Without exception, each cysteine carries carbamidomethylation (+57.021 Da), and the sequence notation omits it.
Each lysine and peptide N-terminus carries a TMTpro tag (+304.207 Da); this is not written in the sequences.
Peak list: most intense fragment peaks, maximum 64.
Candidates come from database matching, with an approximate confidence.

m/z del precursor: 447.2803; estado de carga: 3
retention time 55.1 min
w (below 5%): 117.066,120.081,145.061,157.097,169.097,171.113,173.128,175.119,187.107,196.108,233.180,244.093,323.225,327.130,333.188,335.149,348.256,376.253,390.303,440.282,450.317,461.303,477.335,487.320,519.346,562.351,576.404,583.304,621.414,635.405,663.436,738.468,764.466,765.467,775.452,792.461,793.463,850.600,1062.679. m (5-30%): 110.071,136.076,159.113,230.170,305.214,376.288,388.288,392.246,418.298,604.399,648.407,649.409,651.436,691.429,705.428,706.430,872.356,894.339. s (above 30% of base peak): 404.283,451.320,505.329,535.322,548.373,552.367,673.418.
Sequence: VMIGSPK (98%)
Elemental formula: C48[13C]14H108N10[15N]4O15S; Explained intensity: 53%; Precursor neutral mass: 1338.819 Da
Assigned peaks: y1 = 451.320 | y2 = 548.373 | y3 = 635.405 | b1 = 404.283 | b2 = 535.322 | b3 = 648.407 | b4 = 705.428 | b5 = 792.461 | a1 = 376.288 | a5 = 764.466 | internal GS-CO = 117.066 | internal GS = 145.061 | internal IG = 171.113 | cleaved tag = 305.214

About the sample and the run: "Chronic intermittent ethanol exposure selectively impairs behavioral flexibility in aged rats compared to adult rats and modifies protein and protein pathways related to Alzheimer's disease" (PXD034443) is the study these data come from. The material is from Rattus norvegicus. The protein sample was treated with trypsin for digestion. The spectra were recorded on Q Exactive HF.